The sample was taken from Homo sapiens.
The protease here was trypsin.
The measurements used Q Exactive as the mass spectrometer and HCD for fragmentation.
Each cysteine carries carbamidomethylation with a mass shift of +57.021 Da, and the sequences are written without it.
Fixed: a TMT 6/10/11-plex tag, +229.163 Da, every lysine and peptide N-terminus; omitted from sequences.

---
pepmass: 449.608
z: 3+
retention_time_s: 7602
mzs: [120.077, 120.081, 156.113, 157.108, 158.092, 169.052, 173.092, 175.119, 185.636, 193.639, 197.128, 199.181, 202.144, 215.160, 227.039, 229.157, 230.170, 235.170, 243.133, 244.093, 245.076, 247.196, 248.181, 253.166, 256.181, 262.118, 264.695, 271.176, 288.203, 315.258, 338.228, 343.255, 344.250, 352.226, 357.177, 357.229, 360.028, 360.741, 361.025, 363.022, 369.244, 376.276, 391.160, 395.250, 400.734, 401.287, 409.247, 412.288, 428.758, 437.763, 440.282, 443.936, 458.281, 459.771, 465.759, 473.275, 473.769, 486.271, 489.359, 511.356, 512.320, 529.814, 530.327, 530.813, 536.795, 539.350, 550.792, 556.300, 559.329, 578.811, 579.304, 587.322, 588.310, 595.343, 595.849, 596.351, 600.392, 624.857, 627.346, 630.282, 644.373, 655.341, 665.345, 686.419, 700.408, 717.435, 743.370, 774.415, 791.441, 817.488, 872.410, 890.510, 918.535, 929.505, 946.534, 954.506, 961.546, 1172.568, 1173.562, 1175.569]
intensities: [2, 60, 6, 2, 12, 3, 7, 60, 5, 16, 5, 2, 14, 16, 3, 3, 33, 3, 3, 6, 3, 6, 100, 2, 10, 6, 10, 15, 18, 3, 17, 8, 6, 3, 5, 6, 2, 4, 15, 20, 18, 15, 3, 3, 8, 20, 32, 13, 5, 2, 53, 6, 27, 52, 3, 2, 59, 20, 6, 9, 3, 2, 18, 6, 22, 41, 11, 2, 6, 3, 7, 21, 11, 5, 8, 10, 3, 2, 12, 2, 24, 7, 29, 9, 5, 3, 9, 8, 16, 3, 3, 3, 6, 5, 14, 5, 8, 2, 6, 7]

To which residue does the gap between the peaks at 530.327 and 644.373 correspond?
The interval measures 114.046 and matches asparagine (N), residue mass 114.043.

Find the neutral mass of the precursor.
Computed: 1345.802 Da. Method: (m/z − 1.00728) × 3.

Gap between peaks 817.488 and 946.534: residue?
The gap comes to 129.046. The residue that fits is glutamate (E), residue mass 129.043.

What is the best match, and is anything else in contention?
RAVFNEILR
Estimated probability: 0.99

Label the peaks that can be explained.
m/z 120.081: imm(F)
m/z 157.108: y1-H2O
m/z 158.092: y1-NH3
m/z 175.119: y1
m/z 193.639: b1++
m/z 229.157: b2++
m/z 230.170: intact tag
m/z 243.133: internal-EI
m/z 244.093: internal-NE
m/z 262.118: internal-FN
m/z 271.176: y2-NH3
m/z 288.203: y2
m/z 352.226: b4++
m/z 357.177: internal-NEI
m/z 391.160: internal-FNE
m/z 400.734: b5-NH3++
m/z 401.287: y3
m/z 409.247: b5++
m/z 440.282: b2-NH3
m/z 443.936: precursor-NH3+++
m/z 473.769: b6++
m/z 512.320: y4-H2O
m/z 530.327: y4
m/z 539.350: b3-NH3
m/z 627.346: y5-NH3
m/z 644.373: y5
m/z 686.419: b4-NH3
m/z 774.415: y6-NH3
m/z 791.441: y6
m/z 817.488: b5
m/z 890.510: y7
m/z 918.535: a6
m/z 929.505: b6-NH3
m/z 946.534: b6
m/z 961.546: y8

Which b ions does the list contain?
b1, b2, b4, b5 and b6.

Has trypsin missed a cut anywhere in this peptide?
Missed cleavages: 1; C-terminal to R1.

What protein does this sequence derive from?
HCLS1-binding protein 3 (HS1BP3, Q53T59), residues 109 to 117.

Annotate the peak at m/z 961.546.
The peak at m/z 961.546 is the ion y8, which here means the last 8 residues (AVFNEILR), charge 1+.